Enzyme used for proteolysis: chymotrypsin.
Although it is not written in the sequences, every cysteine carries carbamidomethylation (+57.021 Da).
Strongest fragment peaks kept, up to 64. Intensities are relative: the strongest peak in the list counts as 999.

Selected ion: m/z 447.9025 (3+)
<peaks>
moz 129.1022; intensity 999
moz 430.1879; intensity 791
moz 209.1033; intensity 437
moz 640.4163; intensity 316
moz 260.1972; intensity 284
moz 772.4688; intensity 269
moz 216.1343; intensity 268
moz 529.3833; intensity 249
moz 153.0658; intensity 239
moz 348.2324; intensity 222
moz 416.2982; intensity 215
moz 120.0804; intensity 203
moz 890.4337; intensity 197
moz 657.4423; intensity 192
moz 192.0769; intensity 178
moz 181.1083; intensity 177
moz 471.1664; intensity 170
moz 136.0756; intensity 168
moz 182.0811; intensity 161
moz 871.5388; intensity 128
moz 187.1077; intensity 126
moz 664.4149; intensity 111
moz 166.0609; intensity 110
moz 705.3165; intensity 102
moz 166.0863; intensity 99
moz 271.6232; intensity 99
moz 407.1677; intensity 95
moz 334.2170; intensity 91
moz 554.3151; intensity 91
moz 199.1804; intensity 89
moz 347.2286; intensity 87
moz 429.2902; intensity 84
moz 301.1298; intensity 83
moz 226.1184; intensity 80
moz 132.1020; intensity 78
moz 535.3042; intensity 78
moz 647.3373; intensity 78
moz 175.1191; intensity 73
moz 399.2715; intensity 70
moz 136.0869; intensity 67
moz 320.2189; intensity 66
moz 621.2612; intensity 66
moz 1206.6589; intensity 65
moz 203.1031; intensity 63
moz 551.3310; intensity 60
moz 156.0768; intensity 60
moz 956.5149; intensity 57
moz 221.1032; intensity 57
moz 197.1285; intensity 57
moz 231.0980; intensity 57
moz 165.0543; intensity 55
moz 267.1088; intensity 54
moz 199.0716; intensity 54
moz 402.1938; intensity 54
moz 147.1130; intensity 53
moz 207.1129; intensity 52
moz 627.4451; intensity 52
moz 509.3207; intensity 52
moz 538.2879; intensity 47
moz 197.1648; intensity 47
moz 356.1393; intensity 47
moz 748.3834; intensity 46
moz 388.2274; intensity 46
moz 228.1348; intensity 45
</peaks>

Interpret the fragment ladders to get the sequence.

The precursor is at m/z 447.9025, its charge is 3+, and its neutral mass is 1340.686 Da.

Stepping through the y ions from the C-terminus, beginning from water plus a proton (19.018):
y1 132.1020: +113.0842 = L/I
y2 260.1972: +128.0952 = K
y3 416.2982: +156.1010 = R
y4 529.3833: +113.0851 = L/I
y5 657.4423: +128.0590 = Q
y6 772.4688: +115.0265 = D
y7 871.5388: +99.0700 = V
Gap from the last y ion to MH+: 470.15 = a gap of unknown composition

The b ions, taken from the N-terminus, build up from a proton (1.007):
b2 209.1033: +208.0960 = a gap consistent with A + H
b3 356.1393: +147.0360 = M(+15.99)
b4 471.1664: +115.0271 = D

The steps fix <gap 208.0960>M[+15.9949]DVDQLRKL, where a mass stands for residues that they leave open. Each L may be isoleucine.

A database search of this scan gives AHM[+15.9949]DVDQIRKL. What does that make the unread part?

208.0960 Da is AH, whose residues add up to 208.096.
Peptide mass: 1340.687 Da (calculated).

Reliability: 99%
Peak assignments: 209.1033: b2, 640.4163: y5-NH3, 260.1972: y2, 772.4688: y6, 529.3833: y4, 416.2982: y3, 657.4423: y5, 181.1083: a2, 471.1664: b4, 871.5388: y7, 407.1677: b7 2+, 132.1020: y1, 399.2715: y3-NH3, 621.2612: b6-CH4SO, 1206.6589: y10-CH4SO, 356.1393: b3